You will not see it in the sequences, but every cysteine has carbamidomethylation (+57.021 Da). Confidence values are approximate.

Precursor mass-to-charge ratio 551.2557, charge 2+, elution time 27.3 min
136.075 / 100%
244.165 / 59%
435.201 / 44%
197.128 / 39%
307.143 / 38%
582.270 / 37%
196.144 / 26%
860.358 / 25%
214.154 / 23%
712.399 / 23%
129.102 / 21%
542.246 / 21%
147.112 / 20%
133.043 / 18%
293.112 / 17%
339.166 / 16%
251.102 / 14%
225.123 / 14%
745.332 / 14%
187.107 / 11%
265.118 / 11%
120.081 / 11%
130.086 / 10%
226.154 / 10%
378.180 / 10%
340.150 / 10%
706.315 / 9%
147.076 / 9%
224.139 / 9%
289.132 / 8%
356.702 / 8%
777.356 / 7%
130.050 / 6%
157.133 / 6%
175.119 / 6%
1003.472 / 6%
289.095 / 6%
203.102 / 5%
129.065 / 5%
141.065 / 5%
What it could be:
1) QLDYFGACK	0.99
Molecular formula: C49H72N12O15S | Calculated mass: 1100.4961 Da | Mass error: +0.7 ppm | Matched intensity: 65% | Bond coverage: 7 of 8 | From protein: SPARC-like protein 1 (SPARCL1, Q14515) | Observed mass: 1100.497 Da | Residues the ladder does not order: Q1-L2
Fragment ions:
136.075 → imm(Y)
435.201 → y4
307.143 → y2
582.270 → y5
860.358 → y7
214.154 → a2
129.102 → y1-H2O
542.246 → p-H2O^2
147.112 → y1
133.043 → imm(C(cam))
339.166 → b3-H2O
225.123 → b2-NH3
745.332 → y6
120.081 → imm(F)
130.086 → y1-NH3
378.180 → y3
340.150 → b3-NH3
706.315 → b6-H2O
224.139 → b2-H2O
289.132 → y2-H2O
777.356 → b7-H2O
289.095 → int GAC
129.065 → int GA

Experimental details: Species: Homo sapiens. Conditions of this sample: material: urine; clinical group: healthy; extract: protein fraction (ultrafiltration retentate, digested); fraction: fraction 3-5; method: LC-MS/MS, Q Exactive. Ion dissociation was performed by HCD.